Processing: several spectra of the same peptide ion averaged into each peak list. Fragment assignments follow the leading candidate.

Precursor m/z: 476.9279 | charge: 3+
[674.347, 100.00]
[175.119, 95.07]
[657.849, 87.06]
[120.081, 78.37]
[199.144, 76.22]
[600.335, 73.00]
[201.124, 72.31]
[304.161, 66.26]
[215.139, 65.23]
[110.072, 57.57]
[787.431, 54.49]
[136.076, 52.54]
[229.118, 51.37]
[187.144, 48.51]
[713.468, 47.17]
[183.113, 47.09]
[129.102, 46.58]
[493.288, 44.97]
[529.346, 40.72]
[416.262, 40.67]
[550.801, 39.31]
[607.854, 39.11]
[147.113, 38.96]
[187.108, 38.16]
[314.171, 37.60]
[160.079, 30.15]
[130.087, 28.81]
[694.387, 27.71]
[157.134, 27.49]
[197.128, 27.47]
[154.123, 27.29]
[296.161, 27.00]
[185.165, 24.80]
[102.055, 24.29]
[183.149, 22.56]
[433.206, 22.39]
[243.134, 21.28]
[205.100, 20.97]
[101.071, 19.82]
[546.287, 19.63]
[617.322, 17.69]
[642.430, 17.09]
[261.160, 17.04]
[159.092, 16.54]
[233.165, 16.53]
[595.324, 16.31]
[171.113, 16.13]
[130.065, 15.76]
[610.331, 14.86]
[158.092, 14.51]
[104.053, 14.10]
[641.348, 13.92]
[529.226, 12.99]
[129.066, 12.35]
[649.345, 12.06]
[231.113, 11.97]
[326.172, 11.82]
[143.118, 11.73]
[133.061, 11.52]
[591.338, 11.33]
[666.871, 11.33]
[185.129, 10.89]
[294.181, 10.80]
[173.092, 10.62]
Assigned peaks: {"102.055": "imm(E)", "158.092": "y1-NH3", "175.119": "y1", "201.124": "a2", "229.118": "b2", "296.161": "int ALE-H2O", "304.161": "y2", "314.171": "int ALE", "433.206": "y3", "546.287": "y4", "617.322": "y5", "649.345": "y11-H2O²⁺", "674.347": "y6", "787.431": "y7"}
Peptide: LDVDK(pam)LGALEER (99%)
Formula: C61H105N17O22
Calculated monoisotopic mass: 1427.7620 Da
Protein match: Serine--tRNA ligase (serS, P0A8L1)
Protein positions: 25-36

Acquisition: In terms of species, the sample is from Escherichia coli. Fragmentation = HCD.